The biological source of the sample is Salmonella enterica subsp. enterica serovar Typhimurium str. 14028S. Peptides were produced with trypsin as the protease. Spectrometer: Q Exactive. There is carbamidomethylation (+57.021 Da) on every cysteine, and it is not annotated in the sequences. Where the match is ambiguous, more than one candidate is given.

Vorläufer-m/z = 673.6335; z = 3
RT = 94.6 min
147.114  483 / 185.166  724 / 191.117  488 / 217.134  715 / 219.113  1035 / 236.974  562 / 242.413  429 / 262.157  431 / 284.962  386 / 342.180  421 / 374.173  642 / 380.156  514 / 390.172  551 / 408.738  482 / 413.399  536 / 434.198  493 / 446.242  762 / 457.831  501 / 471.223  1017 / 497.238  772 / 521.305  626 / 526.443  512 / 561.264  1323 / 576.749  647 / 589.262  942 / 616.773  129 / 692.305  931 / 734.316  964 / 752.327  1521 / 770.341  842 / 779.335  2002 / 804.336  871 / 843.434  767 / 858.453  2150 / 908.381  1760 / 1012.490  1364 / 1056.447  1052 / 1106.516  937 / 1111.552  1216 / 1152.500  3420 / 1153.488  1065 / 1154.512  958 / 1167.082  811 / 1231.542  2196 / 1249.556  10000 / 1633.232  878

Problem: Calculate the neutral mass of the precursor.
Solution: The m/z less the proton mass (1.00728), all multiplied by 3, is 2017.879 Da.

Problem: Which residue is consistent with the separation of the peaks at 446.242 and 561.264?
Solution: The step is 115.022; aspartate (D) has residue mass 115.027 and matches it.

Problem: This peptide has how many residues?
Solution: 18 amino acid residues.

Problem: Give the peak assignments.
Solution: {"147.114": "y1", "191.117": "a2", "219.113": "b2", "342.180": "int. PPF", "374.173": "int. PFE", "390.172": "y7^2+", "446.242": "y4", "471.223": "int. PPFE", "561.264": "y5", "576.749": "y10^2+", "589.262": "b6-18", "616.773": "y11-17^2+", "692.305": "y6", "752.327": "b7-18", "770.341": "b7", "779.335": "y7", "908.381": "y8", "1152.500": "y10", "1231.542": "y11-18", "1249.556": "y11"}

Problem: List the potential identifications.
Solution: FATEASYPPFESMDANNK (confidence 0.99)